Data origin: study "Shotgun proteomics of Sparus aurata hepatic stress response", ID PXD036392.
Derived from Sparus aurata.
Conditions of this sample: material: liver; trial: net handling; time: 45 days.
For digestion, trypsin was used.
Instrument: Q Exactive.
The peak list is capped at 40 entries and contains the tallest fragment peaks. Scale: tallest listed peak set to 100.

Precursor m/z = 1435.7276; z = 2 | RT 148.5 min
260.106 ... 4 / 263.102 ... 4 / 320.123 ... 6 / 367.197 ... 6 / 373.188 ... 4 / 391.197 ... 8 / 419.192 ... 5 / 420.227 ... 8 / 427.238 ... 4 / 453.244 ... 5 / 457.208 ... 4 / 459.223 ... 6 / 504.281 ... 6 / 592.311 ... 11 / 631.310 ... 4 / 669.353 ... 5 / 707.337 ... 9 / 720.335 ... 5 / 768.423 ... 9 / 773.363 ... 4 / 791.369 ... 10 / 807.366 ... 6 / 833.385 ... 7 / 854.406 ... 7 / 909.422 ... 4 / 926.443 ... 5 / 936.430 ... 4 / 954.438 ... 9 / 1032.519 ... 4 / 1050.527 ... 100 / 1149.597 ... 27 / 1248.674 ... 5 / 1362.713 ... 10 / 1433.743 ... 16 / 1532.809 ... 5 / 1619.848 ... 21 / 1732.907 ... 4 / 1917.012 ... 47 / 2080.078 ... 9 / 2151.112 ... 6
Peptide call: FDGVLGMAYPSISVANVVPVFDTAMAAK
How sure: firm, 99%
Modified residues: none
Chemical formula: C131H204N30O38S2
Calculated monoisotopic mass: 2869.4394 Da
Precursor error: +0.4 ppm
Backbone bonds with an ion: 17 of 27
Protein match: Cathepsin D-like (napsa, A0A671WI31)
Location: 182-209
Protein's organism: Sparus aurata
Residues the ladder does not order: F1-D2, L5-M7, P10-I12, P19-V20, T23-A24, M25-K28
Explained peaks:
420.23: y4
592.31: y6
707.34: y7
854.41: y8
1050.53: y10
1149.60: y11
1248.67: y12
1362.71: y13
1433.74: y14
1532.81: y15
1619.85: y16
1917.01: y19
2080.08: y20
2151.11: y21
263.10: b2
320.12: b3
419.19: b4
720.34: b7
791.37: b8
954.44: b9
1032.52: y10-H2O
773.36: b8-H2O
936.43: b9-H2O
391.20: a4
926.44: a9
260.11: int GMA
373.19: int LGMA
459.22: int PVFD
631.31: int PVFDTA